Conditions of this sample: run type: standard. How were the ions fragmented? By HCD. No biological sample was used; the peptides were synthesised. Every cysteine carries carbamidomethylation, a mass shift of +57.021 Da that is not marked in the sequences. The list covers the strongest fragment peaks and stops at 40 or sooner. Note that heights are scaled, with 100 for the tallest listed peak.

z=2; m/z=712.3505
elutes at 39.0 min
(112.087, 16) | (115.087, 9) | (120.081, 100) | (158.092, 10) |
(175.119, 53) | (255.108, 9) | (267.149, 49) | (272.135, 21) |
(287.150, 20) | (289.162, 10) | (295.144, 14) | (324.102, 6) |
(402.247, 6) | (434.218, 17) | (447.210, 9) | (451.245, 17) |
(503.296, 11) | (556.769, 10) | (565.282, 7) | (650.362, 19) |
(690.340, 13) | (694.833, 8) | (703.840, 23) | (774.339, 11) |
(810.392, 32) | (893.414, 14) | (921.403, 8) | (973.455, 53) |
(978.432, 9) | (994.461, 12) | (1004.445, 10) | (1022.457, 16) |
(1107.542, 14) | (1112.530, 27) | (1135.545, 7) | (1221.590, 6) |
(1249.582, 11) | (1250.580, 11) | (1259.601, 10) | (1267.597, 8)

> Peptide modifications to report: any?
No, none.

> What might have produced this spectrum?
FFRYCFTLNR
P(correct): 99%

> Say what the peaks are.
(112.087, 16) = imm R-17 | (115.087, 9) = n/a | (120.081, 100) = imm F | (158.092, 10) = y1-17 |
(175.119, 53) = y1 | (255.108, 9) = n/a | (267.149, 49) = a2 | (272.135, 21) = y2-17 |
(287.150, 20) = n/a | (289.162, 10) = y2 | (295.144, 14) = b2 | (324.102, 6) = int. YC |
(402.247, 6) = y3 | (434.218, 17) = b3-17 | (447.210, 9) = n/a | (451.245, 17) = b3 |
(503.296, 11) = y4 | (556.769, 10) = y8-17^2+ | (565.282, 7) = y8^2+ | (650.362, 19) = y5 |
(690.340, 13) = n/a | (694.833, 8) = n/a | (703.840, 23) = parent-17^2+ | (774.339, 11) = b5 |
(810.392, 32) = y6 | (893.414, 14) = a6 | (921.403, 8) = b6 | (973.455, 53) = y7 |
(978.432, 9) = n/a | (994.461, 12) = a7 | (1004.445, 10) = b7-18 | (1022.457, 16) = b7 |
(1107.542, 14) = a8 | (1112.530, 27) = y8-17 | (1135.545, 7) = b8 | (1221.590, 6) = a9 |
(1249.582, 11) = b9 | (1250.580, 11) = b9 isotope | (1259.601, 10) = y9-17 | (1267.597, 8) = n/a

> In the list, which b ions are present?
b2, b3, b5, b6, b7, b8 and b9.

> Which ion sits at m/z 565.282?
m/z 565.282 is labelled y8^2+, which refers to the last 8 residues (RYCFTLNR), charge 2+.